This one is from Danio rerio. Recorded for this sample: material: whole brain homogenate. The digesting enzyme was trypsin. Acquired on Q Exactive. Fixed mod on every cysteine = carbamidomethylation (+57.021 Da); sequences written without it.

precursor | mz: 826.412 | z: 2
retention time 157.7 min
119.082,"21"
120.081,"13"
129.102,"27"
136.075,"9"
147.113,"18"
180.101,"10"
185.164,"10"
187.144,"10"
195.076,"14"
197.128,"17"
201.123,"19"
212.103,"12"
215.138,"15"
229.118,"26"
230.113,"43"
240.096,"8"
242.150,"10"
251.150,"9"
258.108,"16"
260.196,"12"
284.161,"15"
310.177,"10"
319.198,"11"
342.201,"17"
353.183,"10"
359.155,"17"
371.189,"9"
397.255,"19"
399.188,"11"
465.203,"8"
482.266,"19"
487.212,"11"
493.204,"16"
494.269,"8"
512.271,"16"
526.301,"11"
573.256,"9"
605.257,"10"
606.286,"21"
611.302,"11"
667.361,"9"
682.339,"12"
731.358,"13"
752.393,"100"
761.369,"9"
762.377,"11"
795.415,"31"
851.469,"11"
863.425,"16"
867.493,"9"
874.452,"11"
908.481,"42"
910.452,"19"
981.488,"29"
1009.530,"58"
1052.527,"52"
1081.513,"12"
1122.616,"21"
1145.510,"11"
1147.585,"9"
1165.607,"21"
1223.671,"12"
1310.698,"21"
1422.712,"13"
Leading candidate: TQEQLAADLAEYTAK
Confidence in the match: 0.99
Could also be: none close
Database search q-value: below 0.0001 | Protein: Ezrin a (ezra, Q503E6) | Protein positions: 413-427 | Protein's organism: Danio rerio | Observed mass: 1650.809 Da
Ions assigned: {"129.102": "y1-H2O+", "136.075": "immonium Y", "147.113": "y1+", "201.123": "y2-NH3+", "212.103": "b2-H2O+", "230.113": "b2+", "258.108": "internal AAD", "319.198": "y3+", "359.155": "b3+", "482.266": "y4+", "487.212": "b4+", "611.302": "y5+", "682.339": "y6+", "795.415": "y7+", "910.452": "y8+", "981.488": "y9+", "1052.527": "y10+", "1147.585": "y11-H2O+", "1165.607": "y11+", "1422.712": "y13+"}
Likely co-fragmented peptide: LDISTLTGVPEEHIK (2+, m/z 826.45): b2+ 229.118, y2+ 260.196, b3+ 342.201, y3+ 397.255, y4+ 526.301, y6+ 752.393, y8+ 908.481, y9+ 1009.530, y10+ 1122.616, y12+ 1310.698